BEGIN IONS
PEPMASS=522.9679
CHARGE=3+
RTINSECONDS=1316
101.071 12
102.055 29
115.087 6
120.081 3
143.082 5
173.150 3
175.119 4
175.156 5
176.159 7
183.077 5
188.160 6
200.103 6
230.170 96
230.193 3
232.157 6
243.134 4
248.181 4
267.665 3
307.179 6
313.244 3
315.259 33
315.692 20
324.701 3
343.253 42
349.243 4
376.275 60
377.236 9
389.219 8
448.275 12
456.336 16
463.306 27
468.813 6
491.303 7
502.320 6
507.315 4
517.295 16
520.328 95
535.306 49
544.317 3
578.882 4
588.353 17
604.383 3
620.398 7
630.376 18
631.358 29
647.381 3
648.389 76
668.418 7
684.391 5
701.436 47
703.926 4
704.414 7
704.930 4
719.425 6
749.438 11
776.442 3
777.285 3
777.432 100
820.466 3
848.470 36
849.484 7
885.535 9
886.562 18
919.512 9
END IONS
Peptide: [TMT6plex]-FASLEAAQGSK[TMT6plex], confident, 99%
Mods: a TMT 6/10/11-plex tag on the N-terminus and a TMT 6/10/11-plex tag on K11
Molecular formula: C64[13C]8H117N15[15N]2O21
Theoretical neutral mass: 1565.8819 Da
Matched intensity: 71%
Bonds covered: 10 of 10
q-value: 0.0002
Protein: ER membrane protein complex subunit 1 (EMC1, Q5ZL00)
Protein positions: 36-46
Species: Gallus gallus
Neutral mass: 1565.882 Da
Stretches of unproven order: none
Peak identities: y(1) +K[TMT6plex] at 376.275 | y(2) +S at 463.306 | y(2)²⁺ at 232.157 | y(3) +G at 520.328 | y(5) +AQ at 719.425 | b(1) +[TMT6plex]-F at 377.236 | b(2) +A at 448.275 | b(3) +S at 535.306 | b(4) +L at 648.389 | b(5) +E at 777.432 | b(6) +A at 848.470 | b(7) +A at 919.512 | y(3)-H2O at 502.320 | y(4)-NH3 at 631.358 | y(4)-H2O²⁺ at 315.692 | b(4)-H2O at 630.376 | a(1) at 349.243 | a(3) at 507.315 | a(4) at 620.398 | a(5) at 749.438 | prec-NH3³⁺ at 517.295 | internal AA-CO at 115.087 | internal AA at 143.082 | internal AQ at 200.103 | internal LE at 243.134 | immonium Q at 101.071 | immonium E at 102.055 | immonium F at 120.081 | whole tag at 230.170

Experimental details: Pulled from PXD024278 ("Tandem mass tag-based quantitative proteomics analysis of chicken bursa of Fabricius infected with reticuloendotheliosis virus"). The sample material stems from Gallus gallus. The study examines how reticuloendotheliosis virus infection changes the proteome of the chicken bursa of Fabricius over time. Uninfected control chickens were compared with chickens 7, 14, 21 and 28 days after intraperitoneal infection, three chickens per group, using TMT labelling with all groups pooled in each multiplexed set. Conditions of this sample: strain: specific-pathogen-free chicken; material: bursa of Fabricius; fraction: 5. Peptides were generated by digestion with trypsin. Instrument and fragmentation method: Q Exactive Plus, HCD.